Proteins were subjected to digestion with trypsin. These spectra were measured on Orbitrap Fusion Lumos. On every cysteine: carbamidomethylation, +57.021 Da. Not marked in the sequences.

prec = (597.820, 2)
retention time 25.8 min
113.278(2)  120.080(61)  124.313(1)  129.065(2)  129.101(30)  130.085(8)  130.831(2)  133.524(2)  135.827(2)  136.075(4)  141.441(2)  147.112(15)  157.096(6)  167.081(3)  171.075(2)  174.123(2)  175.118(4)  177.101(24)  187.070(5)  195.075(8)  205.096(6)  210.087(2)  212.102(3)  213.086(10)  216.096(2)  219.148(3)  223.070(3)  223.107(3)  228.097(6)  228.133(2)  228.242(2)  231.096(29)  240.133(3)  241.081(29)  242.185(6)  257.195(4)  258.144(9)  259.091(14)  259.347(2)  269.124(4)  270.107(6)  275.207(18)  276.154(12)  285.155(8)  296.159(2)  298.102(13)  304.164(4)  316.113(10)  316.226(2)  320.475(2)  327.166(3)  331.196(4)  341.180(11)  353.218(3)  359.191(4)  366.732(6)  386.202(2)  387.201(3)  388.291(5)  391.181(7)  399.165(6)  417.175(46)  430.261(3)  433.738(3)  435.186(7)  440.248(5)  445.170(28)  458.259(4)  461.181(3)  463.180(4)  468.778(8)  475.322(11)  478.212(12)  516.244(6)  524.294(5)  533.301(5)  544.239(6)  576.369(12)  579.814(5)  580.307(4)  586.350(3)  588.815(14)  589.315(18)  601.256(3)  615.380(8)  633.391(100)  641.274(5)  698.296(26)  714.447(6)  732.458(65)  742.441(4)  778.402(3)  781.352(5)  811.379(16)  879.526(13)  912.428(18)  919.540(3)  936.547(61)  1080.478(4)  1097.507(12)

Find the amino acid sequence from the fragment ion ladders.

Precursor at m/z 597.820 and 2+, hence neutral mass 1193.625 Da.

Reading the y ions from the C-terminus, with water plus a proton (19.018) as the start:
y1 147.112: +128.094 = K
y2 275.207: +128.095 = K
y3 388.291: +113.084 = L/I
y4 475.322: +87.031 = S
y5 576.369: +101.047 = T
y6 633.391: +57.022 = G
y7 732.458: +99.067 = V
y8 879.526: +147.068 = F
y9 936.547: +57.021 = G
Delta mass, final y ion to intact peptide (MH+): 258.09 = maybe E + E

Beginning at a proton (1.007), read the b ions from the N-terminus:
b2 259.091: +258.084 = maybe E + E
b3 316.113: +57.022 = G
b4 463.180: +147.067 = F

Putting the steps together: (258.084 Da)GFVGTSLKK. This is not a full sequence. Each L may be isoleucine.

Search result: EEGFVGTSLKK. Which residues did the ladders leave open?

The gap of 258.084 is EE, calculated 258.085.
Calculated mass 1193.629 Da; observed 1193.625 Da.

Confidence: very strong
Labelled peaks: 120.080 imm F; 129.101 y1-18; 130.085 y1-17; 147.112 y1; 157.096 internal VG; 177.101 internal GF-28; 187.070 internal EG; 205.096 internal GF; 231.096 a2; 240.133 internal VGT-18; 241.081 b2-18; 242.185 internal LK; 257.195 y2-18; 258.144 internal VGT; 259.091 b2; 275.207 y2; 298.102 b3-18; 304.164 internal GFV; 316.113 b3; 359.191 internal GTSL; 366.732 y7(2+); 388.291 y3; 430.261 internal TSLK; 435.186 a4; 445.170 b4-18; 463.180 b4; 468.778 y9(2+); 475.322 y4; 524.294 y10-18(2+); 533.301 y10(2+); 544.239 b5-18; 576.369 y5; 588.815 precursor-18(2+); 589.315 precursor-18(2+)+i; 601.256 b6-18; 615.380 y6-18; 633.391 y6; 714.447 y7-18; 732.458 y7; 879.526 y8; 936.547 y9